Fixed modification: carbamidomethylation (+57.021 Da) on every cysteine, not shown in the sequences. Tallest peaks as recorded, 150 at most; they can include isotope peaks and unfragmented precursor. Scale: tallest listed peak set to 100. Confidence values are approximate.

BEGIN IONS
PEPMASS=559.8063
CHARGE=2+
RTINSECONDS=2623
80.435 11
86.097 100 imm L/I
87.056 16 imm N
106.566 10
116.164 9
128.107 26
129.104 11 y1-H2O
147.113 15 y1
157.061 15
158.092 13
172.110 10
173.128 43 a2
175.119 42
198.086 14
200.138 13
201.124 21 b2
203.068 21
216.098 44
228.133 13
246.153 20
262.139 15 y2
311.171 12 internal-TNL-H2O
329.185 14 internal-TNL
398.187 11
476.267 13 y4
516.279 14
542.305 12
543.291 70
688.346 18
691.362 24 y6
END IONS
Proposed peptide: VTNLSQTLDK
ID confidence: confident, 99%
Elemental formula: C47H83N13O18
Theoretical neutral mass: 1117.5979 Da
Matched intensity: 43%
Cleavages seen: 5 of 9
Stretches of unproven order: V1-T2, N3-L4, S5-Q6, T7-L8

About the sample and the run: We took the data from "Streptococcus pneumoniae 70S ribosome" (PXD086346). Sampled organism(s): Streptococcus pneumoniae TIGR4. The proteins underwent trypsin digestion. The peptides were measured on Q Exactive HF.